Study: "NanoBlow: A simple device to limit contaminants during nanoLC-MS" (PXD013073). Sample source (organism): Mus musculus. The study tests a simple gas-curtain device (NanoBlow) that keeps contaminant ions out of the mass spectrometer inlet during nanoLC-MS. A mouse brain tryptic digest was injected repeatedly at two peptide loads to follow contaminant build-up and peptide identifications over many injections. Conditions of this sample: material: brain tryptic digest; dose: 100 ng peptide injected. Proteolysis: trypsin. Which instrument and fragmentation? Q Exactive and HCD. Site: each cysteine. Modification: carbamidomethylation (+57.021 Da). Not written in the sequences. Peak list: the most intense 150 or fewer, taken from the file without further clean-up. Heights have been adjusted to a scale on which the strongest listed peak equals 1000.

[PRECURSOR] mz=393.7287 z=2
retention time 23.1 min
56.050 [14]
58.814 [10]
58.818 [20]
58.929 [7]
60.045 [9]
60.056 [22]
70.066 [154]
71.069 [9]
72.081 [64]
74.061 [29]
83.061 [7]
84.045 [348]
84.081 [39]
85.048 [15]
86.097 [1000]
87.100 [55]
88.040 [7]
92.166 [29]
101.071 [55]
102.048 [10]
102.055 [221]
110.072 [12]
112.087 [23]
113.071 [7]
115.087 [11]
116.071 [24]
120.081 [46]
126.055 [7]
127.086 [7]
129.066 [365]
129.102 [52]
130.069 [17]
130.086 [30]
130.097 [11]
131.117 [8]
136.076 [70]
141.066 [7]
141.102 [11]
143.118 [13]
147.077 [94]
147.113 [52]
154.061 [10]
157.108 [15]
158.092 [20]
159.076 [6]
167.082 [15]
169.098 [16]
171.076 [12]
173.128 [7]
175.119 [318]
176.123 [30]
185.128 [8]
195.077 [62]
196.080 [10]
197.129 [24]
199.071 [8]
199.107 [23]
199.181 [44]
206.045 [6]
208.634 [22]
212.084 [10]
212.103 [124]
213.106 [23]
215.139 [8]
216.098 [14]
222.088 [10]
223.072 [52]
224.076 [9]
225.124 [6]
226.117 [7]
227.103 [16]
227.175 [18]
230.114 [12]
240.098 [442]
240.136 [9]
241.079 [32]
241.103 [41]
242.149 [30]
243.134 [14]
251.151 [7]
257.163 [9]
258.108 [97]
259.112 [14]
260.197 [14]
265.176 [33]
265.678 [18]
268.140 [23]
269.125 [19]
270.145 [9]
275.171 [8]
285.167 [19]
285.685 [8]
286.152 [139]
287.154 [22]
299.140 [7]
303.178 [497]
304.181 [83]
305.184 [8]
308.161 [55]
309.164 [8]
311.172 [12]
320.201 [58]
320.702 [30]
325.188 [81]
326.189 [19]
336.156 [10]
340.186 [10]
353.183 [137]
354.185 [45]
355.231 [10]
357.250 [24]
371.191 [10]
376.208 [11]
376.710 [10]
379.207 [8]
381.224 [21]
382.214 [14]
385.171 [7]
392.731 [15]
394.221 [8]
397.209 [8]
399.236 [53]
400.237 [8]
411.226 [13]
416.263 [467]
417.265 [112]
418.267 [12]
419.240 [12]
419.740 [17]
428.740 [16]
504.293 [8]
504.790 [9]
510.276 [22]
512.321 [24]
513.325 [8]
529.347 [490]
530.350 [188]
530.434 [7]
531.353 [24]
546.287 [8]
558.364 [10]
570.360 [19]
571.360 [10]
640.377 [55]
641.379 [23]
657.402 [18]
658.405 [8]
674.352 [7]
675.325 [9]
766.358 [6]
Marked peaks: 175.119 -> y1 +R, 416.263 -> y4 +AAV, 208.634 -> y4 2+, 529.347 -> y5 +L, 265.176 -> y5 2+, 657.402 -> y6 +Q, 258.108 -> b2 +EQ, 371.191 -> b3 +L, 157.108 -> y1-H2O, 158.092 -> y1-NH3, 257.163 -> y2-NH3, 399.236 -> y4-NH3, 512.321 -> y5-NH3, 640.377 -> y6-NH3, 240.098 -> b2-H2O, 241.079 -> b2-NH3, 353.183 -> b3-H2O, 102.055 -> a1, 230.114 -> a2, 185.128 -> internal LA, 242.149 -> internal QL, 72.081 -> imm(V), 84.045 -> imm(E-H2O), 86.097 -> imm(L/I), 101.071 -> imm(Q), 112.087 -> imm(R-NH3), 85.048 -> imm(E-H2O) isotope, 87.100 -> imm(L/I) isotope, 176.123 -> y1 isotope, 241.103 -> b2-H2O isotope, 259.112 -> b2 isotope, 265.678 -> y5 2+ isotope, 354.185 -> b3-H2O isotope, 400.237 -> y4-NH3 isotope, 417.265 -> y4 isotope, 418.267 -> y4 2nd isotope, 513.325 -> y5-NH3 isotope, 530.350 -> y5 isotope, 531.353 -> y5 2nd isotope, 641.379 -> y6-NH3 isotope, 658.405 -> y6 isotope
Candidate: EQLAAVR
Match confidence: very likely
Modified residues: none
Formula: C33H59N11O11
Precursor mass error: +4.2 ppm
Share of listed intensity explained: 59%
Protein: UBX domain-containing protein 1 (Ubxn1, Q922Y1)
Taxon: Mus musculus
Neutral mass: 785.443 Da
Order taken from the database: A4-V6